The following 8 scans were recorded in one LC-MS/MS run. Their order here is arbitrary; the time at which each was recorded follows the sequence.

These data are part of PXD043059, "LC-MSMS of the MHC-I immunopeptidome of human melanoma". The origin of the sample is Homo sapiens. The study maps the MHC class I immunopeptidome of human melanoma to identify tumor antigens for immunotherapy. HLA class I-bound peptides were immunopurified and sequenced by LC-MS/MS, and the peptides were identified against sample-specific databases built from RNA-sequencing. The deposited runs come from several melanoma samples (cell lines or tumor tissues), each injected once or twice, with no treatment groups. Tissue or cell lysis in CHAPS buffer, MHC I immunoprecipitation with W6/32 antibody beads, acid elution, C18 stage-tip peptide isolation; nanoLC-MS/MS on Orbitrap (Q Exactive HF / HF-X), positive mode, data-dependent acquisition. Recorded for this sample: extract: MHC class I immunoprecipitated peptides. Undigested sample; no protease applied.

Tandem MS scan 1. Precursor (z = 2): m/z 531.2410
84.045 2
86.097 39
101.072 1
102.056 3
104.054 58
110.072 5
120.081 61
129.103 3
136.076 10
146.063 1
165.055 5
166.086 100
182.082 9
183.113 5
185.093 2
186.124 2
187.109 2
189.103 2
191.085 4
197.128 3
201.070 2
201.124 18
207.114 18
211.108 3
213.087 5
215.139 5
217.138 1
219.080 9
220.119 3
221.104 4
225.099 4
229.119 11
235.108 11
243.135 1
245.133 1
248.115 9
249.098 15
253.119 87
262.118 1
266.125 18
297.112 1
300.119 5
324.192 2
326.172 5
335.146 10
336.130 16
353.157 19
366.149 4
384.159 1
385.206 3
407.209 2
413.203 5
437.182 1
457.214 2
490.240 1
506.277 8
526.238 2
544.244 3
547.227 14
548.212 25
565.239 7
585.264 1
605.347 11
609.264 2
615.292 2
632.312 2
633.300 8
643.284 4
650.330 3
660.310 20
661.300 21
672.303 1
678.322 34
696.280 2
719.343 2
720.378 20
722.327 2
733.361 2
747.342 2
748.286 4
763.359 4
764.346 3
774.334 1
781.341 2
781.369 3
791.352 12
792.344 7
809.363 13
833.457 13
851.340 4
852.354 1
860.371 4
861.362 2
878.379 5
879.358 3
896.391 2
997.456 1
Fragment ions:
  166.086 y1 +F
  253.119 y2 +S
  384.159 y3 +M
  266.125 b2 +QH
  353.157 b3 +S
  565.239 b5 +PD
  678.322 b6 +L
  809.363 b7 +M
  896.391 b8 +S
  235.108 y2-18
  366.149 y3-18
  248.115 b2-18
  249.098 b2-17
  335.146 b3-18
  336.130 b3-17
  547.227 b5-18
  548.212 b5-17
  660.310 b6-18
  661.300 b6-17
  791.352 b7-18
  878.379 b8-18
  101.072 a1
  650.330 a6
  781.369 a7
  185.093 internal SP
  191.085 internal MS-28
  201.070 internal MS-18
  201.124 internal DL-28
  213.087 internal PD
  217.138 internal LM-28
  219.080 internal MS
  225.099 internal HS
  229.119 internal DL
  245.133 internal LM
  300.119 internal SPD
  326.172 internal PDL
  413.203 internal SPDL
  437.182 internal HSPD
  457.214 internal PDLM
  544.244 internal PDLMS
  84.045 imm Q-17
  86.097 imm L/I
  104.054 imm M
  110.072 imm H
  120.081 imm F
Top candidate: QHSPDLMSF (confidence 99%)
RT (min): 70.8

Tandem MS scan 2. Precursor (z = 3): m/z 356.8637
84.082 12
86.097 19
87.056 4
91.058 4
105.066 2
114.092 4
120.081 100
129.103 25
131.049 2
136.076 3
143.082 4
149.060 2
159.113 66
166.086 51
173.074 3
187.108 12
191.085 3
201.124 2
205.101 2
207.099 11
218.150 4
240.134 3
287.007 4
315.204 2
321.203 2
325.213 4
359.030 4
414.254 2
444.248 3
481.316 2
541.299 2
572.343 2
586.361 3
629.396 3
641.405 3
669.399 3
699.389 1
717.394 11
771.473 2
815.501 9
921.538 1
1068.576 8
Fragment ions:
  166.086 y1 +F
  187.108 b2 +SV
  315.204 b3 +K
  444.248 b4 +E
  572.343 b5 +K
  159.113 a2
  1068.576 prec
  201.124 internal IS
  84.082 imm K-17
  86.097 imm L/I
  120.081 imm F
Top candidate: SVKEKISMF (confidence 98%)
RT (min): 55.2

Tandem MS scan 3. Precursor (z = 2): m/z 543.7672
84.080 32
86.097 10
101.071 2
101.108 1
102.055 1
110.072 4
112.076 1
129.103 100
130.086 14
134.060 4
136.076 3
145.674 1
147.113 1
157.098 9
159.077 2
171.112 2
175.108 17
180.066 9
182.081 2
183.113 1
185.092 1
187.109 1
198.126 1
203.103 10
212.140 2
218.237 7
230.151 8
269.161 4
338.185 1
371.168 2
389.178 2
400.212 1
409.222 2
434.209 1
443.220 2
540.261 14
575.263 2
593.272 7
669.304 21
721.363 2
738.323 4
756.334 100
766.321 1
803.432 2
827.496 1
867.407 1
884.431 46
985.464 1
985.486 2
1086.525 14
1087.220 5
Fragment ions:
  182.081 y1 +Y
  338.185 y2 +R
  409.222 y3 +A
  540.261 y4 +M
  669.304 y5 +E
  756.334 y6 +S
  884.431 y7 +K
  985.486 y8 +T
  203.103 b2 +TT
  738.323 y6-18
  867.407 y7-17
  434.209 y7-17^2+
  185.092 b2-18
  400.212 b4-18
  175.108 a2
  1086.525 prec
  212.140 internal TK-18
  230.151 internal TK
  101.108 imm K
  102.055 imm E
  136.076 imm Y
Top candidate: TTKSEMARY (confidence 99%)
RT (min): 25.9

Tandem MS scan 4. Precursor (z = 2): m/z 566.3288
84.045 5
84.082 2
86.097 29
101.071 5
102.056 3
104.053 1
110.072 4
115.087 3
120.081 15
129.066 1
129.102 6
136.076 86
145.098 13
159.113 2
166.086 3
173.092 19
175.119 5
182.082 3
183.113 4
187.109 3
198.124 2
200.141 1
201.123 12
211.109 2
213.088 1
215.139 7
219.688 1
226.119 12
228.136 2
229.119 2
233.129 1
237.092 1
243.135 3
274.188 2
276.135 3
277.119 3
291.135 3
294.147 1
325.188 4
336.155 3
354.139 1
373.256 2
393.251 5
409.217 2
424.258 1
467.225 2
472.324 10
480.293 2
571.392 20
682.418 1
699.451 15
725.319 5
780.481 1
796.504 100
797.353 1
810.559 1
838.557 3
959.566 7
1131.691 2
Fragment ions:
  175.119 y1 +R
  274.188 y2 +V
  373.256 y3 +V
  472.324 y4 +V
  571.392 y5 +V
  699.451 y6 +Q
  796.504 y7 +P
  959.566 y8 +Y
  480.293 y8^2+
  173.092 b2 +TA
  336.155 b3 +Y
  145.098 a2
  198.124 internal PQ-28
  200.141 internal QV-28
  226.119 internal PQ
  228.136 internal QV
  325.188 internal PQV
  424.258 internal PQVV
  84.045 imm Q-17
  101.071 imm Q
  136.076 imm Y
Top candidate: TAYPQVVVVR (confidence 99%)
RT (min): 63.3

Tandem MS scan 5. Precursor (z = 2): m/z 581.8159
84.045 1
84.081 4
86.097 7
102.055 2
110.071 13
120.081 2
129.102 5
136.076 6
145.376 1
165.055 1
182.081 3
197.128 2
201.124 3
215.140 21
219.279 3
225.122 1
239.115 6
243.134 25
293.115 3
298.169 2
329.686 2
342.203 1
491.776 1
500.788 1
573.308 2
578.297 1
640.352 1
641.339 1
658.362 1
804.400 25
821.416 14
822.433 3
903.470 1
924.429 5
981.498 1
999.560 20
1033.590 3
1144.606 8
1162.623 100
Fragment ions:
  182.081 y1 +Y
  298.169 y4^2+ +TRR
  243.134 b2 +EI
  342.203 b3 +V
  804.400 y6-17
  903.470 y7-17
  225.122 b2-18
  102.055 a1
  215.140 a2
  1162.623 prec
  640.352 internal PETRR
  84.045 imm E-18
  86.097 imm L/I
  136.076 imm Y
Top candidate: EIVPETRRY (confidence 99%)
RT (min): 41.0

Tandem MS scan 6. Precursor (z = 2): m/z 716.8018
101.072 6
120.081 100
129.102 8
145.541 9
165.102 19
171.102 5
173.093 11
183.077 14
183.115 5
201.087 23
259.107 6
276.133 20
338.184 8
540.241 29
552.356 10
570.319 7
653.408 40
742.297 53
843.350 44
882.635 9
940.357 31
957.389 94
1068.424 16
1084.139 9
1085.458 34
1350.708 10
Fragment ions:
  338.184 y2 +RY
  540.241 y4 +SD
  742.297 y6 +SD
  843.350 y7 +T
  957.389 y8 +N
  1085.458 y9 +Q
  201.087 b2 +EA
  940.357 y8-17
  1068.424 y9-17
  183.077 b2-18
  173.093 a2
  276.133 internal FQ
  101.072 imm Q
  120.081 imm F
Top candidate: EAFQNTSDSDRY (confidence 99%)
RT (min): 40.9

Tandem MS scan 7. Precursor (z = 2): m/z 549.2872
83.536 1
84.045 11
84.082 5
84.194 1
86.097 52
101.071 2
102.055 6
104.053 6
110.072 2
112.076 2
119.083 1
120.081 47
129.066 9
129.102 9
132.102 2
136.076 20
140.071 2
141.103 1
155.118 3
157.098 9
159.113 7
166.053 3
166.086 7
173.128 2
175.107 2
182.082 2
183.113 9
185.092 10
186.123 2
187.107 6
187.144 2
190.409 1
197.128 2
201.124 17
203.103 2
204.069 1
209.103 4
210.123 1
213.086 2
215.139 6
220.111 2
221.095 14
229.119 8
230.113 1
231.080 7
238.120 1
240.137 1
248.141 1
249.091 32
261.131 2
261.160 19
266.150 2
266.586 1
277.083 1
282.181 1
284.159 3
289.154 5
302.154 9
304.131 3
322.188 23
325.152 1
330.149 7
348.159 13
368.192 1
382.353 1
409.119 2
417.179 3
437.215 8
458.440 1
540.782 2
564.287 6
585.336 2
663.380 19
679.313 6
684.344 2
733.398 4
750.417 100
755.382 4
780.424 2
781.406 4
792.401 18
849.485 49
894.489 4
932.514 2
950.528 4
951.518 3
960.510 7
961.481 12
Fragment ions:
  166.086 y1 +F
  322.188 y2 +R
  437.215 y3 +D
  663.380 y5 +II
  750.417 y6 +S
  849.485 y7 +V
  950.528 y8 +T
  249.091 b2 +M(+15.99)T
  348.159 b3 +V
  932.514 y8-18
  185.092 b2-64
  231.080 b2-18
  284.159 b3-64
  330.149 b3-18
  417.179 b4-18
  221.095 a2
  159.113 internal VS-28
  173.128 internal TV-28
  183.113 internal TV-18
  187.107 internal VS
  201.124 internal TV
  229.119 internal ID
  86.097 imm L/I
  104.053 imm M
  120.081 imm F
Top candidate: M(+15.99)TVSIIDRF (confidence 99%)
RT (min): 76.4

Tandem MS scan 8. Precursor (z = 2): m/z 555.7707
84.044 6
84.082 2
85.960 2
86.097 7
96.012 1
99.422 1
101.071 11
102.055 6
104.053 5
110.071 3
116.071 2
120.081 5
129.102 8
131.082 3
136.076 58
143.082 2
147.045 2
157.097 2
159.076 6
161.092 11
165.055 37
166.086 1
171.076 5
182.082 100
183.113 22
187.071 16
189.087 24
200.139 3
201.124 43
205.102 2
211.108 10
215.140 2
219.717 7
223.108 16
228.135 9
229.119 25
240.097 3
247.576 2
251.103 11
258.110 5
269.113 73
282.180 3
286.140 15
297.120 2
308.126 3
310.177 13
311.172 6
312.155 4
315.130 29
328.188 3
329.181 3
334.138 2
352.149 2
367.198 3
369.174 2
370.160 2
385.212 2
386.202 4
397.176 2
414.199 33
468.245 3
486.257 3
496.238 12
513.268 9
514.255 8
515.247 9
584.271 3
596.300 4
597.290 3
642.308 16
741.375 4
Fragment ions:
  182.082 y1 +Y
  269.113 y2 +S
  370.160 y3 +T
  597.290 y5 +QV
  229.119 b2 +EV
  328.188 b3 +V
  385.212 b4 +G
  514.255 b5 +E
  642.308 b6 +Q
  741.375 b7 +V
  251.103 y2-18
  352.149 y3-18
  211.108 b2-18
  310.177 b3-18
  367.198 b4-18
  496.238 b5-18
  102.055 a1
  201.124 a2
  486.257 a5
  129.102 internal VG-28
  157.097 internal VG
  159.076 internal GE-28
  161.092 internal TS-28
  171.076 internal TS-18
  187.071 internal GE
  189.087 internal TS
  200.139 internal QV-28
  228.135 internal QV
  240.097 internal EQ-18
  258.110 internal EQ
  286.140 internal VGE
  297.120 internal GEQ-18
  311.172 internal QVT-18
  315.130 internal GEQ
  329.181 internal QVT
  414.199 internal VGEQ
  84.044 imm E-18
  101.071 imm Q
  136.076 imm Y
Top candidate: EVVGEQVTSY (confidence 99%)
RT (min): 57.7